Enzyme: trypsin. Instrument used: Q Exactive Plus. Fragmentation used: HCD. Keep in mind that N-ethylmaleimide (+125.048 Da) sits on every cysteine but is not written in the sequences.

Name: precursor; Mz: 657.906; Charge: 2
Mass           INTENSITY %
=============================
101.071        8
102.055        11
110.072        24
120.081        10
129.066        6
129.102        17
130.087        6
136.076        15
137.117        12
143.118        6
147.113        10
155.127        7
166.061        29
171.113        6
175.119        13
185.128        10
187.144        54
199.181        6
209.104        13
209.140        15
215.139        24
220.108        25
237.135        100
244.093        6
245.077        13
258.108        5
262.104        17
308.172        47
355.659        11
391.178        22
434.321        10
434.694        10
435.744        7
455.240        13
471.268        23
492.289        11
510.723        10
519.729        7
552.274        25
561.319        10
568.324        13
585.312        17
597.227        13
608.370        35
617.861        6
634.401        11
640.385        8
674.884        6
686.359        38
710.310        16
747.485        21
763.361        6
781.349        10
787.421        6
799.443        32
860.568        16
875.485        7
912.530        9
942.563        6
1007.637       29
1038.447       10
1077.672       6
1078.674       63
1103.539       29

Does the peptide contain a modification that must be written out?
Yes, the following: a heavy SILAC label on R10 and a heavy SILAC label on K11.

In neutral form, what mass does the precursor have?
(m/z − 1.00728) × 2 = 1313.797 Da.

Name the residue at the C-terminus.
Lysine (K)

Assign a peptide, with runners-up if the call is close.
VHAFIIAELR(+10)K(+8) [high]

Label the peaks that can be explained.
* 102.06 = imm(E)
* 110.07 = imm(H)
* 120.08 = imm(F)
* 137.12 = y1-H2O
* 155.13 = y1
* 209.14 = a2
* 237.14 = b2
* 308.17 = b3
* 434.32 = y3
* 455.24 = b4
* 568.32 = b5
* 608.37 = y10++
* 634.40 = y5
* 747.49 = y6
* 860.57 = y7
* 1007.64 = y8
* 1078.67 = y9

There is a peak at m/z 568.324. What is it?
The ion observed at m/z 568.324 is b5. It represents the first 5 residues (VHAFI), charge 1+.